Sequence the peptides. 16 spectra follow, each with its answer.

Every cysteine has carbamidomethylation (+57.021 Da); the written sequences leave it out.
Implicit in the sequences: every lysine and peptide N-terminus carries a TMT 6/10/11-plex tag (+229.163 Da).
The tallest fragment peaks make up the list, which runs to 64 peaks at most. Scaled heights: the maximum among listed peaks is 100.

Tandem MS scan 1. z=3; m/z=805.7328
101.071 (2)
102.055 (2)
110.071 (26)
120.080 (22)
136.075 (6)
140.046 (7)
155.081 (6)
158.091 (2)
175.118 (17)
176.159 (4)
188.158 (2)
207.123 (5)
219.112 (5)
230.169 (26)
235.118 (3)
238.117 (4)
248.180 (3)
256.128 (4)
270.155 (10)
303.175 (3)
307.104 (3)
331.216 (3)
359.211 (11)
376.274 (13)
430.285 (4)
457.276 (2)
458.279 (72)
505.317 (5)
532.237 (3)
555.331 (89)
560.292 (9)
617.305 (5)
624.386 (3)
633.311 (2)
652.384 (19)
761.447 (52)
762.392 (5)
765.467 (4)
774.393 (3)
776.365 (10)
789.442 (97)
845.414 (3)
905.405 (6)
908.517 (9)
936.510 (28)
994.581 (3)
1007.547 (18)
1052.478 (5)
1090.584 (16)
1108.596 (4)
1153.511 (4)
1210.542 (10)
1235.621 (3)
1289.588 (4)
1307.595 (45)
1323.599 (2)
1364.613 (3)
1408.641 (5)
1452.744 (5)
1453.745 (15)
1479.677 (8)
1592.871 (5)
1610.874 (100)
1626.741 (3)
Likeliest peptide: EVPPHFATPGTFESEWAQR, 99%
Interpreted peaks:
y1	175.118
y2	303.175
y4	560.292
y6	776.365
y7	905.405
y8	1052.478
y9	1153.511
y10	1210.542
y11	1307.595
y12	1408.641
y13	1479.677
y14	1626.741
b1	359.211
b2	458.279
b3	555.331
b4	652.384
b5	789.442
b6	936.510
b7	1007.547
b8	1108.596
y1-NH3	158.091
y11-H2O	1289.588
b8-H2O	1090.584
a1	331.216
a2	430.285
a4	624.386
a5	761.447
a6	908.517
PG internal	155.081
PH-CO internal	207.123
FA internal	219.112
PH internal	235.118
TPG-H2O internal	238.117
TPG internal	256.128
PGTFE internal	532.237
imm(Q)	101.071
imm(E)	102.055
imm(H)	110.071
imm(F)	120.080
whole tag	230.169

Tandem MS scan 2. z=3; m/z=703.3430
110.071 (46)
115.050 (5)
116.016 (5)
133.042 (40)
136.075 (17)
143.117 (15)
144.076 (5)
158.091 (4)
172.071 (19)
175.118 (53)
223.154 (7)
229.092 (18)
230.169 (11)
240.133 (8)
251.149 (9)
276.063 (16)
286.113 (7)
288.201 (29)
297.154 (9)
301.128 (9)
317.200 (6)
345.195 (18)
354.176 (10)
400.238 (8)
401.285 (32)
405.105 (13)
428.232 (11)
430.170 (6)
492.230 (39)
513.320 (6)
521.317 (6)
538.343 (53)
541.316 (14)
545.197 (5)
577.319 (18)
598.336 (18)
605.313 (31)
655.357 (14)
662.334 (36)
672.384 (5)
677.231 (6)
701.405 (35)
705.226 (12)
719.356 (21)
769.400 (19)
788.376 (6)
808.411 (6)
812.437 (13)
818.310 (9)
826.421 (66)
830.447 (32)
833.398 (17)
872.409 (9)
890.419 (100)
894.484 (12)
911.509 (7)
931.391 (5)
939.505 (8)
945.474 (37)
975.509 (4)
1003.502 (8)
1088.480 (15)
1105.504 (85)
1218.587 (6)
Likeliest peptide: DM[Oxidation]LGGNGICDEYHIIR, 99%
Interpreted peaks:
y1	175.118
y2	288.201
y3	401.285
y4	538.343
y5	701.405
y6	830.447
y7	945.474
y8	1105.504
y9	1218.587
b1	345.195
b2	492.230
b3	605.313
b4	662.334
b5	719.356
b6	833.398
b7	890.419
b8	1003.502
y1-NH3	158.091
y4-NH3	521.317
y6-H2O	812.437
y8-NH3	1088.480
b2-CH4SO	428.232
b3-CH4SO	541.316
b4-CH4SO	598.336
b5-CH4SO	655.357
b6-CH4SO	769.400
b7-CH4SO	826.421
b7-H2O	872.409
b8-CH4SO	939.505
a1	317.200
a3	577.319
a8	975.509
GG internal	115.050
GN-CO internal	144.076
GN internal	172.071
HI-CO internal	223.154
GGN internal	229.092
HI internal	251.149
CD internal	276.063
GGNG internal	286.113
YH internal	301.128
CDE internal	405.105
EYH internal	430.170
DEYH internal	545.197
imm(H)	110.071
imm(C(cam))	133.042
imm(Y)	136.075
whole tag	230.169

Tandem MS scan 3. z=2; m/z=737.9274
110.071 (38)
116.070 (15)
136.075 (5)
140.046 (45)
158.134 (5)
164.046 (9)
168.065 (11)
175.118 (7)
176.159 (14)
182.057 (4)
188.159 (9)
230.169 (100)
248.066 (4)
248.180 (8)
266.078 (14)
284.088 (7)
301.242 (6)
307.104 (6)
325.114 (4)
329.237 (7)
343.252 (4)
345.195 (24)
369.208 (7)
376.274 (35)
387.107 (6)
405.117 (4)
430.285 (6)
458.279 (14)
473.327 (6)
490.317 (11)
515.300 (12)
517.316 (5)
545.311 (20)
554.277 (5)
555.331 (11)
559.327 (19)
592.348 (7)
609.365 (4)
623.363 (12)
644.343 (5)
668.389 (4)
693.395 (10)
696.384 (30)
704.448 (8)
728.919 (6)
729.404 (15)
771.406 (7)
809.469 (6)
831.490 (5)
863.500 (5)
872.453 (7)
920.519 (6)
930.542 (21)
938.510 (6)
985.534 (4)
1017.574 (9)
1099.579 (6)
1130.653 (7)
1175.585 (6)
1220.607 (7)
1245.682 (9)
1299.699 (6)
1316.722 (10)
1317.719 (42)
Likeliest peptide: DLSPETINK, 99%
Interpreted peaks:
y1	376.274
y2	490.317
y4	704.448
y6	930.542
y7	1017.574
y8	1130.653
b1	345.195
b2	458.279
b3	545.311
b5	771.406
b6	872.453
b7	985.534
b8	1099.579
a2	430.285
a3	517.316
prec-H2O^2+	728.919
whole tag	230.169

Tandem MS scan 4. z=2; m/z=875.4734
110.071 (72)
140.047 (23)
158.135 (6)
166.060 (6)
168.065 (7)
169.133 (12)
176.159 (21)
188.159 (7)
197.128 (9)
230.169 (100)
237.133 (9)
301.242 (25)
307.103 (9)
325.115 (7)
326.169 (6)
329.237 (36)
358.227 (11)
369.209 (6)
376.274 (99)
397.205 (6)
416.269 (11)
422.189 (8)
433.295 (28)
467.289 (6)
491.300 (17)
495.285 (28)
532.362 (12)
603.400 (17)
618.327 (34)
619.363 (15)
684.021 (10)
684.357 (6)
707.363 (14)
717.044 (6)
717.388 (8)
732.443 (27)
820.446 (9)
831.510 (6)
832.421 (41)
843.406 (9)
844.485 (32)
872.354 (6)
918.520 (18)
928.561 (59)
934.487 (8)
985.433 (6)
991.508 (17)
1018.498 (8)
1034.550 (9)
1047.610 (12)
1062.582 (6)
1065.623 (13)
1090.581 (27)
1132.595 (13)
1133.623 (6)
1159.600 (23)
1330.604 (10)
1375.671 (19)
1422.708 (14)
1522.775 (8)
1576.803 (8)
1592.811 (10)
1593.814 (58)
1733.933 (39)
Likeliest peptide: VSSDVDWIQDK, 99%
Interpreted peaks:
y1	376.274
y2	491.300
y3	619.363
y4	732.443
y5	918.520
b1	329.237
b2	416.269
b4	618.327
b5	717.388
b6	832.421
b7	1018.498
a1	301.242
whole tag	230.169

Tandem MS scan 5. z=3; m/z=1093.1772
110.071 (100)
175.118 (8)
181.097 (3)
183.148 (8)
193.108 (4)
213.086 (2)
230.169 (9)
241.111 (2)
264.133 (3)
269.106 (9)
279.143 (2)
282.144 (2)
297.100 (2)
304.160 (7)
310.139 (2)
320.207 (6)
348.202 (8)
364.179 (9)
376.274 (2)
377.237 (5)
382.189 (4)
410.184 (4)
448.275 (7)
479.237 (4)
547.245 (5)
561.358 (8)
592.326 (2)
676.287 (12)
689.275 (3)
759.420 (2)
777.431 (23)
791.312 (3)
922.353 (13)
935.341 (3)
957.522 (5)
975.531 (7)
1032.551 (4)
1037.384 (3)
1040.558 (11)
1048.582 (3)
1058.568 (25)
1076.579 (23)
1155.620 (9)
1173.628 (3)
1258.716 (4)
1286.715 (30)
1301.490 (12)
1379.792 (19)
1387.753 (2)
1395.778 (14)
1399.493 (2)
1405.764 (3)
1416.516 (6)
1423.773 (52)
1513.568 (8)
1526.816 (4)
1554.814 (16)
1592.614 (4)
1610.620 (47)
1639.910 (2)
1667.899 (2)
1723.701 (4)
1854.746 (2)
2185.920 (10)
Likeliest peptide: FAIESPTTPIHMIPPDTYDMDENEER, 99%
Interpreted peaks:
y1	175.118
y2	304.160
y4	547.245
y5	676.287
y6	791.312
y7	922.353
y8	1037.384
y10	1301.490
y11	1416.516
y12	1513.568
y13	1610.620
y14	1723.701
y15	1854.746
b1	377.237
b2	448.275
b3	561.358
b5	777.431
b7	975.531
b8	1076.579
b9	1173.628
b10	1286.715
b11	1423.773
b12	1554.814
b13	1667.899
y11-NH3	1399.493
y13-H2O	1592.614
b5-H2O	759.420
b7-H2O	957.522
b8-H2O	1058.568
b9-H2O	1155.620
b11-H2O	1405.764
a8	1048.582
a10	1258.716
a11	1395.778
a12	1526.816
a13	1639.910
PD internal	213.086
HM-CO internal	241.111
HM internal	269.106
PPD internal	310.139
PIH internal	348.202
IHM internal	382.189
PIHMI internal	592.326
PPDTYD internal	689.275
imm(H)	110.071
whole tag	230.169

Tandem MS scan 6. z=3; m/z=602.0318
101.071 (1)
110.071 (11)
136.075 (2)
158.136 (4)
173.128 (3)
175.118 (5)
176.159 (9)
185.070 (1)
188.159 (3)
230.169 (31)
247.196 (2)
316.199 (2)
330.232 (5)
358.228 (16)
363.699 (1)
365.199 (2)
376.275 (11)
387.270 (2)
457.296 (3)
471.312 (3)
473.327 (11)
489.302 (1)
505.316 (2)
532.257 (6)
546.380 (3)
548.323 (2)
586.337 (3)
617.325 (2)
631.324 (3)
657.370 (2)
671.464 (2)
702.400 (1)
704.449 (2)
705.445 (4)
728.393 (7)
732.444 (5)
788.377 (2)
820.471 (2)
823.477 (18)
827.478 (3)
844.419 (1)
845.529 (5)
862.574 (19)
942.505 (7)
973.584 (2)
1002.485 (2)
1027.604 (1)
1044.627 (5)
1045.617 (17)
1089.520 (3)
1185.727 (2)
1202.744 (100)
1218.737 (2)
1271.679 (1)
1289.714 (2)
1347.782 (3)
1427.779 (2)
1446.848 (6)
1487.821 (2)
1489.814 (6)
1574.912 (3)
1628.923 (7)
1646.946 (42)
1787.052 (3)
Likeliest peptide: QVEQLDKEK, 99%
Interpreted peaks:
y1	376.275
y2	505.316
y3	862.574
y4^2+	489.302
y6	1218.737
y7	1347.782
y8	1446.848
b1	358.228
b2	457.296
b3	586.337
b5	827.478
b6	942.505
a1	330.232
imm(Q)	101.071
whole tag	230.169

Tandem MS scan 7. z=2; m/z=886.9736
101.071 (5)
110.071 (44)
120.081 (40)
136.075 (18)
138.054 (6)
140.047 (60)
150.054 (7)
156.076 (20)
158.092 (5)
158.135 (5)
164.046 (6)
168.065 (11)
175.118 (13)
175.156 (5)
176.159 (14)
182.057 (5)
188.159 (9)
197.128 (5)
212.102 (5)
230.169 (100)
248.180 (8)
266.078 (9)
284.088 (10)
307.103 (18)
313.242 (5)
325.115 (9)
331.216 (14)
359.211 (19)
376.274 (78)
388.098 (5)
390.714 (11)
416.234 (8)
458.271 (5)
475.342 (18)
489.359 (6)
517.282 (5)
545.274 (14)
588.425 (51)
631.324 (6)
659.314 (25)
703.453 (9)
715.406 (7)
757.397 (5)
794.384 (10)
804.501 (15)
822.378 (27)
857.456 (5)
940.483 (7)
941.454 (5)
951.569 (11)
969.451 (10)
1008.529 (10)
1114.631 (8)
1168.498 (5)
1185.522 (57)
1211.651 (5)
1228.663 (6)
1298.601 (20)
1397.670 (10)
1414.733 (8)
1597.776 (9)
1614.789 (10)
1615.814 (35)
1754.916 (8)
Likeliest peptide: EGENYFTDLVK, 99%
Interpreted peaks:
y1	376.274
y2	475.342
y3	588.425
y4	703.453
y5	804.501
y6	951.569
y7	1114.631
y8	1228.663
y10	1414.733
b1	359.211
b2	416.234
b3	545.274
b4	659.314
b5	822.378
b6	969.451
b8	1185.522
b9	1298.601
b10	1397.670
y8-NH3	1211.651
b8-NH3	1168.498
a1	331.216
a3	517.282
a4	631.324
a5	794.384
a6	941.454
imm(F)	120.081
imm(Y)	136.075
whole tag	230.169

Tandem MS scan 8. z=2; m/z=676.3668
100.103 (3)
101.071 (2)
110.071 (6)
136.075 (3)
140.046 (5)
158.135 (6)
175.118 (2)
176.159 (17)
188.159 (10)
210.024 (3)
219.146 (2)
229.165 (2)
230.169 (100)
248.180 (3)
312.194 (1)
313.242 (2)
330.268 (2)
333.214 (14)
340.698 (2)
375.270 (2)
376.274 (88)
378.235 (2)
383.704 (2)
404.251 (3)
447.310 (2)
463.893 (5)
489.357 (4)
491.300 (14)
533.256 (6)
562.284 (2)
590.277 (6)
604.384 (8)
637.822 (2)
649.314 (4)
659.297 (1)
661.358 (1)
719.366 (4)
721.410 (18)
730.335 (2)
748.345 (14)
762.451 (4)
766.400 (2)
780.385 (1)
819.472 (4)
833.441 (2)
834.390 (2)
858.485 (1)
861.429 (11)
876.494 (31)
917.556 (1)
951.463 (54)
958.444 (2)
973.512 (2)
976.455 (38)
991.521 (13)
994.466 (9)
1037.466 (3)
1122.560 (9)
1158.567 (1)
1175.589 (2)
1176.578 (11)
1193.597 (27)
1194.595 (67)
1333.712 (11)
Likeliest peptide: MDGGSALDK, 99%
Interpreted peaks:
y1	376.274
y2	491.300
y3	604.384
y5	762.451
y6	819.472
y7	876.494
y8	991.521
b3	533.256
b4	590.277
b6	748.345
b7	861.429
b8	976.455
y7-H2O	858.485
y8-H2O	973.512
b5-H2O	659.297
b6-H2O	730.335
b8-H2O	958.444
a1	333.214
a4	562.284
whole tag	230.169

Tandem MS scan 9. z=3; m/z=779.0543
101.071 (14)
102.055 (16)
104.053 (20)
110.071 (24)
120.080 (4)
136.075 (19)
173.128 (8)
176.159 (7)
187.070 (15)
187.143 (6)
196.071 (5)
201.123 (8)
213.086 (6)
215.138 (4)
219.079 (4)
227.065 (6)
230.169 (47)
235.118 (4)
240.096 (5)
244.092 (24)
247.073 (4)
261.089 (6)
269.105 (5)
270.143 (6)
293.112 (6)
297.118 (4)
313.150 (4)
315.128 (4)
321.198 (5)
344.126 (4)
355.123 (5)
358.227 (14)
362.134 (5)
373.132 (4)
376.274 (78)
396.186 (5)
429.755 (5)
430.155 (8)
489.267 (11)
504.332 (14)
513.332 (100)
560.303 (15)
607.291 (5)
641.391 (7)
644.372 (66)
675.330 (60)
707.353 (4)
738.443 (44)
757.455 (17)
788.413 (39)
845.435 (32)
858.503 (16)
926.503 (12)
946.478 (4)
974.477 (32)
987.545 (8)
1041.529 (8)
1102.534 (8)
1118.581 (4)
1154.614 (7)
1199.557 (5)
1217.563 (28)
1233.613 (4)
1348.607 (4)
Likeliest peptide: QMADLGEQDMETIMHK, 99%
Interpreted peaks:
y1	376.274
y2	513.332
y3	644.372
y4	757.455
y5	858.503
y5^2+	429.755
y6	987.545
y7	1118.581
y8	1233.613
b1	358.227
b2	489.267
b3	560.303
b4	675.330
b5	788.413
b6	845.435
b7	974.477
b8	1102.534
b9	1217.563
b10	1348.607
b9-H2O	1199.557
a7	946.478
AD internal	187.070
TI-CO internal	187.143
TI internal	215.138
DM-CO internal	219.079
QD internal	244.092
DM internal	247.073
ME internal	261.089
MH internal	269.105
GEQ-H2O internal	297.118
GEQ internal	315.128
MET-H2O internal	344.126
EQD-H2O internal	355.123
MET internal	362.134
EQD internal	373.132
GEQD internal	430.155
imm(Q)	101.071
imm(E)	102.055
imm(M)	104.053
imm(H)	110.071
whole tag	230.169

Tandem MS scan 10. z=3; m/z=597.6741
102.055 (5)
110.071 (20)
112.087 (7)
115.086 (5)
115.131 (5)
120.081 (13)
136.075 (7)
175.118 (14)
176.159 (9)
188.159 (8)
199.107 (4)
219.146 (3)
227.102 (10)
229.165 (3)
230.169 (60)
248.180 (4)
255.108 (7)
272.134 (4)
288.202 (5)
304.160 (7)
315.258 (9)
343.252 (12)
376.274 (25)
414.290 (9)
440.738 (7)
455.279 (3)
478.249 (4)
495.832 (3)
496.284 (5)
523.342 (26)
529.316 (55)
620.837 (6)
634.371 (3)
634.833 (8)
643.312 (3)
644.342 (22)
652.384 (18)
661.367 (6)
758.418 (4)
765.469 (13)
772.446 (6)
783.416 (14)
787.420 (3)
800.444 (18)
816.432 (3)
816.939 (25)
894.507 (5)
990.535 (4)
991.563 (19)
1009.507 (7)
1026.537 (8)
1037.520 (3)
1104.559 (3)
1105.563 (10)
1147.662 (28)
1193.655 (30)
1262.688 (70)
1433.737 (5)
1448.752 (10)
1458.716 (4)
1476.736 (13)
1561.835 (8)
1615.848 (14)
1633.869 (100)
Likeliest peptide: LADDRPELEFK, 99%
Interpreted peaks:
y1	376.274
y2	523.342
y3	652.384
y4	765.469
y5	894.507
y6	991.563
y6^2+	496.284
y7	1147.662
y8	1262.688
y10	1448.752
b1	343.252
b2	414.290
b3	529.316
b4	644.342
b5	800.444
b7	1026.537
b9^2+	634.833
y3-H2O	634.371
b5-NH3	783.416
b6-NH3^2+	440.738
b7-NH3	1009.507
a1	315.258
a5	772.446
PE-CO internal	199.107
PE internal	227.102
DR internal	272.134
imm(E)	102.055
imm(R-NH3)	112.087
imm(F)	120.081
whole tag	230.169

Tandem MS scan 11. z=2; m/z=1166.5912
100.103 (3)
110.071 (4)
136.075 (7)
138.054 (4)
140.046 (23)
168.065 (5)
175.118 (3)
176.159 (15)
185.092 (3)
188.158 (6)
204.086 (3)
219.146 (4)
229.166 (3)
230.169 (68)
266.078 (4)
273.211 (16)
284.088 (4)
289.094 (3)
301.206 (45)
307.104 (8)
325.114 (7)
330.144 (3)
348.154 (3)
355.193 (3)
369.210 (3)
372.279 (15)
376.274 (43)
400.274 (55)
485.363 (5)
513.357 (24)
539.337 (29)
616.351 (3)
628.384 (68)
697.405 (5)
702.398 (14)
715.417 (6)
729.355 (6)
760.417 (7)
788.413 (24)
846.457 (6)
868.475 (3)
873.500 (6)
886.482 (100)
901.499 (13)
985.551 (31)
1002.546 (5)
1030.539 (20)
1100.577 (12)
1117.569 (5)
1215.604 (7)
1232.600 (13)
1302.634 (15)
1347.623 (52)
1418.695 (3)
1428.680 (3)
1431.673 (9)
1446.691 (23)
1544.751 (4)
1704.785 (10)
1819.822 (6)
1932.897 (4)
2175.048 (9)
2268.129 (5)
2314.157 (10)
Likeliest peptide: AVIDCLESDDVPSYYK, 99%
Interpreted peaks:
y1	376.274
y2	539.337
y3	702.398
y5	886.482
y6	985.551
y7	1100.577
y8	1215.604
y9	1302.634
y10	1431.673
y11	1544.751
y12	1704.785
y13	1819.822
y14	1932.897
b1	301.206
b2	400.274
b3	513.357
b4	628.384
b5	788.413
b6	901.499
b7	1030.539
b8	1117.569
b9	1232.600
b10	1347.623
b11	1446.691
y5-H2O	868.475
b11-H2O	1428.680
a1	273.211
a2	372.279
a3	485.363
a5	760.417
a6	873.500
a7	1002.546
a11	1418.695
PS internal	185.092
PSY-H2O internal	330.144
PSY internal	348.154
imm(Y)	136.075
whole tag	230.169

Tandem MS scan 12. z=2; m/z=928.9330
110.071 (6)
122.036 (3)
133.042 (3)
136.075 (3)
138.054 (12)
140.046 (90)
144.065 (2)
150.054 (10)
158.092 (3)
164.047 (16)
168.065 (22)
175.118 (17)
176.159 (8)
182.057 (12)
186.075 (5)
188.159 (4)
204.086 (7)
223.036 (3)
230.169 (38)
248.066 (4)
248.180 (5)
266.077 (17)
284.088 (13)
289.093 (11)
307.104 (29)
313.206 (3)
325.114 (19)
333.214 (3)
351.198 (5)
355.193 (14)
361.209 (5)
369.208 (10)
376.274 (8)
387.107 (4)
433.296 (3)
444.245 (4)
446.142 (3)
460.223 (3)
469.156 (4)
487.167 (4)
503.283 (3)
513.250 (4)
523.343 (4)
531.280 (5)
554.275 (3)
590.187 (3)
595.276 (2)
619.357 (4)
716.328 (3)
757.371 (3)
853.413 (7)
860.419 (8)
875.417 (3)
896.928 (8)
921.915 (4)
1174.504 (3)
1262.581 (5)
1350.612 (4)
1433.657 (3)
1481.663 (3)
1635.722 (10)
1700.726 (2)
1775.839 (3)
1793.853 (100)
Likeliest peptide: MM[Oxidation]SPECQEMLTVR, 85%; alternatively M[Oxidation]MSPECQEMLTVR, 5%
The fragments leave the site open.
Interpreted peaks for the leading candidate:
y1	175.118
y5	619.357
y10	1262.581
b1	361.209
b3	595.276
y1-NH3	158.092
b2-CH4SO	444.245
b3-CH4SO	531.280
b5-CH4SO	757.371
b8-CH4SO	1174.504
a1	333.214
prec-CH4SO^2+	896.928
imm(C(cam))	133.042
whole tag	230.169

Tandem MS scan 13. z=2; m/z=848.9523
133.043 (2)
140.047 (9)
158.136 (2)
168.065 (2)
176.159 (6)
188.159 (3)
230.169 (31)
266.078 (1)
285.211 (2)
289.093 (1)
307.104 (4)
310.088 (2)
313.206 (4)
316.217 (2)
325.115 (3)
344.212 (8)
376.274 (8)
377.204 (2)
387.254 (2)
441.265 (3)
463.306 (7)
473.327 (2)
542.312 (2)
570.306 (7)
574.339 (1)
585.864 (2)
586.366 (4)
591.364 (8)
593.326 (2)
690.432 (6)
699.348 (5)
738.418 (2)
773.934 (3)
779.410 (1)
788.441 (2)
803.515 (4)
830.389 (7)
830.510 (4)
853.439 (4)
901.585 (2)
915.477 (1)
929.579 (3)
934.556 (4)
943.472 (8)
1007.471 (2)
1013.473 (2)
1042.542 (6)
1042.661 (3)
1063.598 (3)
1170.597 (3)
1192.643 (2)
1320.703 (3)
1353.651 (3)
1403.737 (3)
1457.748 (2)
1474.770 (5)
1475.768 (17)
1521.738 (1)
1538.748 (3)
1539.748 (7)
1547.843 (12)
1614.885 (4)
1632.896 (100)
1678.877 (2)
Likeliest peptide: M[Oxidation]QEEMLVQSK, 90%
Interpreted peaks:
y1	376.274
y2	463.306
y3	591.364
y4	690.432
y5	803.515
y6	934.556
y7	1063.598
y8	1192.643
y9	1320.703
b1	377.204
b6	1007.471
y3-NH3	574.339
b2-CH4SO	441.265
b3-CH4SO	570.306
b4-CH4SO	699.348
b5-CH4SO	830.389
b6-CH4SO	943.472
b7-CH4SO	1042.542
b8-CH4SO	1170.597
whole tag	230.169

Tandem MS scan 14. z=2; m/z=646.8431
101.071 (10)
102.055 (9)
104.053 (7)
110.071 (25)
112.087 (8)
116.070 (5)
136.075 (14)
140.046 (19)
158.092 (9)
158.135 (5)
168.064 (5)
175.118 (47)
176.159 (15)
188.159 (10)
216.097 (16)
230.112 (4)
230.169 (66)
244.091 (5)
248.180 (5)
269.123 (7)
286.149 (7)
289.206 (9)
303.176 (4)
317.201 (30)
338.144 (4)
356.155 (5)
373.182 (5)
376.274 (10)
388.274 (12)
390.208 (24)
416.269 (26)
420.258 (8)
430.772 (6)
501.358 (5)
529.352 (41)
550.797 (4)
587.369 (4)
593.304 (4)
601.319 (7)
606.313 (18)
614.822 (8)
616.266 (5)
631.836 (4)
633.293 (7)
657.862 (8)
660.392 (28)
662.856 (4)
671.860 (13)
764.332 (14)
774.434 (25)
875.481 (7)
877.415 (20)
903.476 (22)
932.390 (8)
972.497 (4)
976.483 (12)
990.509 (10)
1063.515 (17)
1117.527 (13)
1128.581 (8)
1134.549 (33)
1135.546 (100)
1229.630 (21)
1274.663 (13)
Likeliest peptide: SVLMNESQR, 99%
Interpreted peaks:
y1	175.118
y2	303.176
y3	390.208
y5	633.293
y6	764.332
y7	877.415
y8	976.483
b1	317.201
b2	416.269
b3	529.352
b4	660.392
b5	774.434
b6	903.476
b7	990.509
y1-NH3	158.092
y2-NH3	286.149
y3-NH3	373.182
y5-NH3	616.266
b7-H2O	972.497
a1	289.206
a2	388.274
a3	501.358
a6	875.481
SQ internal	216.097
NE internal	244.091
imm(Q)	101.071
imm(E)	102.055
imm(M)	104.053
imm(R-NH3)	112.087
whole tag	230.169

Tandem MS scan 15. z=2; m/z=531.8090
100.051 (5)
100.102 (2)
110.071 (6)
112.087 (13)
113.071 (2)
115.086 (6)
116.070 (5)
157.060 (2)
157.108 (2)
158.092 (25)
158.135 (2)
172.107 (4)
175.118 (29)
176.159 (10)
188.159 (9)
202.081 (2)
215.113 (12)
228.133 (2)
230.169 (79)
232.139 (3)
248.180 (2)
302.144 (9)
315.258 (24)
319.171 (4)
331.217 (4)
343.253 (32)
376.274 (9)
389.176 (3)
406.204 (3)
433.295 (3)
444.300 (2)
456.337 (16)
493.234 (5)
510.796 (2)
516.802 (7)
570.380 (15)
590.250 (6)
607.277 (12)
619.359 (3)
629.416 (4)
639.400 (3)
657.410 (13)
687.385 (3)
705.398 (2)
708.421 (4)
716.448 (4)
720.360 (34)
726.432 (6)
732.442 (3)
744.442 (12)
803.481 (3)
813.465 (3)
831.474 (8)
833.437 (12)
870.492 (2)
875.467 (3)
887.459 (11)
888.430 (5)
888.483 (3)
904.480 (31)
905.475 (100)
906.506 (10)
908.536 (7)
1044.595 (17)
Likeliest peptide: IINSSSGR, 99%
Interpreted peaks:
y1	175.118
y2	232.139
y3	319.171
y4	406.204
y5	493.234
y6	607.277
y7	720.360
b1	343.253
b2	456.337
b3	570.380
b4	657.410
b5	744.442
b6	831.474
y1-H2O	157.108
y1-NH3	158.092
y2-NH3	215.113
y3-NH3	302.144
y4-NH3	389.176
y6-NH3	590.250
b4-H2O	639.400
b5-H2O	726.432
b6-H2O	813.465
b7-H2O	870.492
a1	315.258
a4	629.416
a5	716.448
a6	803.481
NS internal	202.081
IN internal	228.133
imm(R-NH3)	112.087
whole tag	230.169

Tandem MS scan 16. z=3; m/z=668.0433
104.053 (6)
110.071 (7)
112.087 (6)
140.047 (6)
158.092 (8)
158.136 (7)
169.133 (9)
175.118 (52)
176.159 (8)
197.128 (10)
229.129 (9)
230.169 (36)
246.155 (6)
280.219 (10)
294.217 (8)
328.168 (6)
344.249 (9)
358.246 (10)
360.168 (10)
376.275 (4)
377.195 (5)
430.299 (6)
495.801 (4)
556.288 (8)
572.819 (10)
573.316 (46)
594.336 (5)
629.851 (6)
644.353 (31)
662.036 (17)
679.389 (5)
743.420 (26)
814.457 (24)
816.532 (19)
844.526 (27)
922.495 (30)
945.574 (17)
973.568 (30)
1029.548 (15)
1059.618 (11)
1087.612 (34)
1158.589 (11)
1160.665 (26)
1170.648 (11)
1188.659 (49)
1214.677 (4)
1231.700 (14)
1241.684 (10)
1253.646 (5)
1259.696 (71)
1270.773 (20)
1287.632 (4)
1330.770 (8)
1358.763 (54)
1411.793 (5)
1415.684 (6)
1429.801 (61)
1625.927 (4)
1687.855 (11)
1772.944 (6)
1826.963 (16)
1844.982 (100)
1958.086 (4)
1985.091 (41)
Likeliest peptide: KQEENTAVAPVMAR, 99%
Interpreted peaks:
y1	175.118
y2	246.155
y3	377.195
y5	573.316
y6	644.353
y7	743.420
y8	814.457
y10	1029.548
y11	1158.589
y12	1287.632
y13	1415.684
b1^2+	294.217
b2^2+	358.246
b3	844.526
b4	973.568
b5	1087.612
b6	1188.659
b7	1259.696
b8	1358.763
b9	1429.801
b11	1625.927
y1-NH3	158.092
y2-NH3	229.129
y3-NH3	360.168
y5-NH3	556.288
b6-H2O	1170.648
b7-H2O	1241.684
b9-H2O	1411.793
a3	816.532
a4	945.574
a5	1059.618
a6	1160.665
a7	1231.700
a8	1330.770
prec-H2O^3+	662.036
PV-CO internal	169.133
PV internal	197.128
PVM internal	328.168
imm(M)	104.053
imm(R-NH3)	112.087
whole tag	230.169

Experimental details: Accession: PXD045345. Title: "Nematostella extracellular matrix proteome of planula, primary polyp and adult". The biological source of the sample is Nematostella vectensis. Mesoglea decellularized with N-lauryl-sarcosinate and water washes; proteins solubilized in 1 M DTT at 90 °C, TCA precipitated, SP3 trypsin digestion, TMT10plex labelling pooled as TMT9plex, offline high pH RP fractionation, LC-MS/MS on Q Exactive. Peptides were produced with trypsin as the protease. MS instrument: Q Exactive.